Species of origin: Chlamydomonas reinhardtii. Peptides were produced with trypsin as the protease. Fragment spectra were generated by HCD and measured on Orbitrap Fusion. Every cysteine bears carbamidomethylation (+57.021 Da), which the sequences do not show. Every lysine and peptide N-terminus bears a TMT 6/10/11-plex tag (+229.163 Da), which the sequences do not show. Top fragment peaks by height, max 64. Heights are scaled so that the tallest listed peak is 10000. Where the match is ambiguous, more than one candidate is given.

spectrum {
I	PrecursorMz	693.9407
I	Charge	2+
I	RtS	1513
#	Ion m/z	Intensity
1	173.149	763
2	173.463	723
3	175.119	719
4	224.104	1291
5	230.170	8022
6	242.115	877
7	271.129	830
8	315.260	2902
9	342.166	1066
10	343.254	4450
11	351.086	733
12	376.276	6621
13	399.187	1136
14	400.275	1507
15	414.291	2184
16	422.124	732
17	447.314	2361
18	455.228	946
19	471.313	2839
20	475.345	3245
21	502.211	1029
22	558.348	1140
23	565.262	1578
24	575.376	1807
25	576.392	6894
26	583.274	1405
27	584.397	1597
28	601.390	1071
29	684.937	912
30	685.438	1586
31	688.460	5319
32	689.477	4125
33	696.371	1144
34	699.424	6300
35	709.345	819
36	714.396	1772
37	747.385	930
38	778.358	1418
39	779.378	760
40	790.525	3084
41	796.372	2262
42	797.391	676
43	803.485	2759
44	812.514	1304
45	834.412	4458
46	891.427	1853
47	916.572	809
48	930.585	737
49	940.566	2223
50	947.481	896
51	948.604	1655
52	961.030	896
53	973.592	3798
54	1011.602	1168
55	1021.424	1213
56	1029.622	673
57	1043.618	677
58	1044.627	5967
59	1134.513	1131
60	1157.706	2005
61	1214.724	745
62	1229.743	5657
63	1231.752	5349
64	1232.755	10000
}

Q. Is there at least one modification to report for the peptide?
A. Modifications to report: none.

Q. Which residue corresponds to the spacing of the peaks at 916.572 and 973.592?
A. Observed 57.020, residue mass 57.021, matched to glycine (G).

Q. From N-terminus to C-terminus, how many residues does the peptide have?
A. Residue count: 9.

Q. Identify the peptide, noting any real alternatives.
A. IAGIDLQAK, probability 99%

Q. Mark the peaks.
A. 230.170 [whole tag], 315.260 [a1], 343.254 [b1], 376.276 [y1], 414.291 [b2], 447.314 [y2], 471.313 [b3], 558.348 [y3-17], 575.376 [y3], 584.397 [b4], 684.937 [prec-18^2], 688.460 [y4], 699.424 [b5], 803.485 [y5], 812.514 [b6], 916.572 [y6], 940.566 [b7], 973.592 [y7], 1011.602 [b8], 1044.627 [y8]

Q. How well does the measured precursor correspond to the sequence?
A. Error +1.5 ppm vs. calculated m/z 693.9397.

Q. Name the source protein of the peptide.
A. Importin N-terminal domain-containing protein (CHLRE_01g034000v5, A0A2K3E702), residues 121 to 129.